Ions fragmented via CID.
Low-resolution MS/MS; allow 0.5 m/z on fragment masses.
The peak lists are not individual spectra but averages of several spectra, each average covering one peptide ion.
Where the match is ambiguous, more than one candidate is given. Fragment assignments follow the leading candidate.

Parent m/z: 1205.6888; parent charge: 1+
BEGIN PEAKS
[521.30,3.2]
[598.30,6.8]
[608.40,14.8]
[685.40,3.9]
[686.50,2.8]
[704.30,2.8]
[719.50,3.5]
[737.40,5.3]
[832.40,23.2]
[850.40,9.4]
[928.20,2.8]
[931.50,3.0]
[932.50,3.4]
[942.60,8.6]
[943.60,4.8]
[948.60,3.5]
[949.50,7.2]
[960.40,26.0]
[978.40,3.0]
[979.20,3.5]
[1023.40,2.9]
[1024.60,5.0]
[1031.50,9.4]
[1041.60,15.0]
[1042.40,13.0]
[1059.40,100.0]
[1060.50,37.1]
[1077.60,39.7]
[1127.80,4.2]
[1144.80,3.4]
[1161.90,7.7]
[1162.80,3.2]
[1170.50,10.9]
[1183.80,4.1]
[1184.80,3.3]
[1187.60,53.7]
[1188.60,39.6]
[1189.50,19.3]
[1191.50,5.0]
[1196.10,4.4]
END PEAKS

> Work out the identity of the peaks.
608.40 y5; 850.40 y7 +LE; 1077.60 y9 +QV; 960.40 b8; 1059.40 b9 +V; 942.60 b8-H2O; 1041.60 b9-H2O; 1031.50 a9; 832.40 b7 or y7-H2O; 1187.60 precursor-H2O; 943.60 b8-H2O M+1; 1060.50 b9 M+1

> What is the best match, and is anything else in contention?
1. KQVLESFQVK | 0.99